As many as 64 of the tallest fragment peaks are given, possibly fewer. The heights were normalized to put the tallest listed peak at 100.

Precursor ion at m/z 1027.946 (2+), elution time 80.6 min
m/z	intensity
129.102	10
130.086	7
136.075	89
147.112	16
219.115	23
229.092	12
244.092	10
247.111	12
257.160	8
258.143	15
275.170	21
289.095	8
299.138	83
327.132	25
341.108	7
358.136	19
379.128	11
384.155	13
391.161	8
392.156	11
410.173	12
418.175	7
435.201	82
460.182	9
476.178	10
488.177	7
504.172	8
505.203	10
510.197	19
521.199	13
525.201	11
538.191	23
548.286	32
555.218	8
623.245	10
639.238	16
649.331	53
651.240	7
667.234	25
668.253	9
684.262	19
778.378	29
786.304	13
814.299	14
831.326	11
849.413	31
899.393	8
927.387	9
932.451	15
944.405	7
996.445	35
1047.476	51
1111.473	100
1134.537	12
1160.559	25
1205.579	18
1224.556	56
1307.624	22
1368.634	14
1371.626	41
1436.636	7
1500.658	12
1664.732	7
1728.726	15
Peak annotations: 1111.473 = y9 | 136.075 = Imm-Y | 299.138 = a2 | 435.201 = y3 | 1224.556 = y10 | 649.331 = y5 | 1047.476 = y9-CH4SO | 1371.626 = y11 | 996.445 = y8 | 548.286 = y4 | 849.413 = y7 | 778.378 = y6 | 1160.559 = y10-CH4SO | 667.234 = b6-NH3 | 327.132 = b2 | 538.191 = b5-NH3 | 1307.624 = y11-CH4SO | 275.170 = y2 | 684.262 = b6 | 358.136 = internal GGNE | 147.112 = y1 | 932.451 = y8-CH4SO | 258.143 = y2-NH3 | 814.299 = b7-NH3 | 384.155 = b3 | 1500.658 = y12 | 229.092 = internal GGN | 831.326 = b7 | 392.156 = internal YGGN | 129.102 = y1-H2O | 244.092 = internal NE | 927.387 = b8-NH3 | 257.160 = y2-H2O | 289.095 = internal C(cam)Q | 555.218 = b5 | 391.161 = internal NEF | 418.175 = y3-NH3 | 944.405 = b8 | 130.086 = y1-NH3
Candidate sequences:
  YYGGNEFIDM(ox)AETLC(cam)QK | firm
Intensity explained: 79% | Bonds covered: 14 of 16 | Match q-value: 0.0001 | From protein: Serine hydroxymethyltransferase (AXG93_3384s1220, A0A176WEH5) | Position in protein: 118-134 | Organism: Marchantia polymorpha | Order not fixed by the main ion series: G4-N5

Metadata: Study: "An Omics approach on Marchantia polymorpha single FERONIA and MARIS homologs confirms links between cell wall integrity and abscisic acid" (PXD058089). organism=Marchantia polymorpha. Experimental condition: run type: fraction series; material: thallus with rhizoids; pooled conditions: Tak-1, Tak-2, Mpfer-1, Mpmri-1; extract: strong cation exchange fractionation; fraction: SCX fraction 6. Proteins were proteolysed with trypsin. Spectra were acquired by HCD fragmentation; the instrument was Q Exactive Plus.